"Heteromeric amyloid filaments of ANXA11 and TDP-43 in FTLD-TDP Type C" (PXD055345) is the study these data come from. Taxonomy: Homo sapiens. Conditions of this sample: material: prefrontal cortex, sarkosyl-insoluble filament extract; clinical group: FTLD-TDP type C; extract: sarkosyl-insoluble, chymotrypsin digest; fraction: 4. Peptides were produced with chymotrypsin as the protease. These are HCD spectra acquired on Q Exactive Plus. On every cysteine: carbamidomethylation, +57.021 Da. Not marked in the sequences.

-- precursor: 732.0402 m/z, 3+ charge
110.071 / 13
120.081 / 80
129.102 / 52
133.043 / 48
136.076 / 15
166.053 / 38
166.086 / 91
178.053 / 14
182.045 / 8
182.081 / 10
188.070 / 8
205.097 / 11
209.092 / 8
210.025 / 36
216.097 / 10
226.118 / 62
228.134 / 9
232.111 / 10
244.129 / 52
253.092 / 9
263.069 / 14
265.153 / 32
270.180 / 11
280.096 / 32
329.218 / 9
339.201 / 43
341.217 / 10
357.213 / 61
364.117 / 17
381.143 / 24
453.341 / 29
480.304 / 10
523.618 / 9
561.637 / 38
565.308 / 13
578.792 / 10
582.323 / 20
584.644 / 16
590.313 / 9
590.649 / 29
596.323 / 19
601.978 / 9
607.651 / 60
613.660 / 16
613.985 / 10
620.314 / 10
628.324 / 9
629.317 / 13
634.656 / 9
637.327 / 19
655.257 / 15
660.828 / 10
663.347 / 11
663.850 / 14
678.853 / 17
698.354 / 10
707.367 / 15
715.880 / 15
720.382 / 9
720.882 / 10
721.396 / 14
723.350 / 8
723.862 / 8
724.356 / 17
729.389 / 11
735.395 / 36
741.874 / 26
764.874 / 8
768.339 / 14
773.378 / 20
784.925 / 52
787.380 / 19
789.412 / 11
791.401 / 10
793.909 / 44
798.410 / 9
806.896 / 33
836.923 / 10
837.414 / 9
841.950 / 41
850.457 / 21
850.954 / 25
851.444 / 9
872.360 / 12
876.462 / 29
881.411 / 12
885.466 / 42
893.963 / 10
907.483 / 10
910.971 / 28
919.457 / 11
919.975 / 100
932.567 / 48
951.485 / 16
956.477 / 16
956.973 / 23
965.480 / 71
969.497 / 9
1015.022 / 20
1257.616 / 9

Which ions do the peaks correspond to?
166.086 y1, 265.153 y2, 806.896 y14++, 919.457 y16++, 244.129 b2, 357.213 b3, 582.323 b5, 678.853 b12++, 735.395 b13++, 784.925 b14++, 841.950 b15++, 885.466 b16++, 965.480 b17++, 1015.022 b18++, 226.118 b2-H2O, 339.201 b3-H2O, 876.462 b16-H2O++, 956.477 b17-H2O++, 956.973 b17-NH3++, 329.218 a3, 110.071 immonium H, 120.081 immonium F, 133.043 immonium C(cam)

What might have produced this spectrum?
DKLPQPPSHREAIVNSCVF
Reliability: 0.99

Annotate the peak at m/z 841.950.
m/z 841.950: b15++, the first 15 residues (DKLPQPPSHREAIVN), charge 2+.

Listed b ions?
b2, b3, b5, b12, b13, b14, b15, b16, b17 and b18.